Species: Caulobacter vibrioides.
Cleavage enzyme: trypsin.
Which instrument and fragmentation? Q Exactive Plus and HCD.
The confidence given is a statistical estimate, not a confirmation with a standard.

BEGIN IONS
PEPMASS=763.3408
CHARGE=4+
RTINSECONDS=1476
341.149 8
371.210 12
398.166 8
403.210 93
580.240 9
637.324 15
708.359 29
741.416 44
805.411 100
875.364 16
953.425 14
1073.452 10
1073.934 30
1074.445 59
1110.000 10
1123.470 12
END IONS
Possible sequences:
1. GDQGRPAAEAC(+57.02)GPGC(+57.02)GHAPGADGVPALEM(+15.99)TK (0.60)
Fragment assignments:
  637.324 y5
  708.359 y6
  805.411 y7
  403.210 y7++
  953.425 b10
  875.364 b18++
  1073.934 b23++
  1123.470 b24++
  741.416 y7-CH4SO
  371.210 y7-CH4SO++
  398.166 internal PGADG